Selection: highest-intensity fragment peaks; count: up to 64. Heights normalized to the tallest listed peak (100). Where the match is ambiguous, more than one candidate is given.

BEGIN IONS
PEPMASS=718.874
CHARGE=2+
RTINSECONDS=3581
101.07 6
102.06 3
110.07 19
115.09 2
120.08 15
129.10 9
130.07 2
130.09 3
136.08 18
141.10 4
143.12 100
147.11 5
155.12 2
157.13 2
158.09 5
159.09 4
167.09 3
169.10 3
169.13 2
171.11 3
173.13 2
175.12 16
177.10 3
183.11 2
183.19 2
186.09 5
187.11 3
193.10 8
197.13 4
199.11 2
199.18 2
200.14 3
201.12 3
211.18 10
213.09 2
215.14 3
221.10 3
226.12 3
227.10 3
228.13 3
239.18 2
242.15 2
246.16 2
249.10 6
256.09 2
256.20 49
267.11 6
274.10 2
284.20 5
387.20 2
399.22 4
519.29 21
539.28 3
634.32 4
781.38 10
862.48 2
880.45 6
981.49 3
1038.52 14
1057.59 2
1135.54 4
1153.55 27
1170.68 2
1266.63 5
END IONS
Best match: (+57.02)-LIDGTVFDSSVAR (fairly high, 85%); else another sequence or form (very low, 15%)
Modified residues: carbamidomethylation on the N-terminus; Molecular formula: C62H101N17O22; Monoisotopic mass: 1435.7307 Da; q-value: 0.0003; Protein match: FKBP-type 22 kDa peptidyl-prolyl cis-trans isomerase (fklB, P0A9L3); Protein positions: 131-143; Species: Escherichia coli; Neutral mass: 1435.733 Da
Peak identities: imm. F at 120.08 | a1 at 143.12 | y1-NH3 at 158.09 | int. SV-H2O at 169.10 | b1 at 171.11 | int. TV-CO at 173.13 | y1 at 175.12 | int. TV-H2O at 183.11 | int. SV at 187.11 | int. TV at 201.12 | y2 at 246.16 | a2 at 256.20 | b2 at 284.20 | b3 at 399.22 | y5 at 519.29 | b5-H2O at 539.28 | y6 at 634.32 | y7 at 781.38 | y8 at 880.45 | y9 at 981.49 | y10 at 1038.52 | y11-H2O at 1135.54 | y11 at 1153.55 | y12 at 1266.63

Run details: Biological source: Escherichia coli. Peptides were produced with trypsin as the protease. The peptide ions were fragmented by HCD; the mass spectrometer was Q Exactive.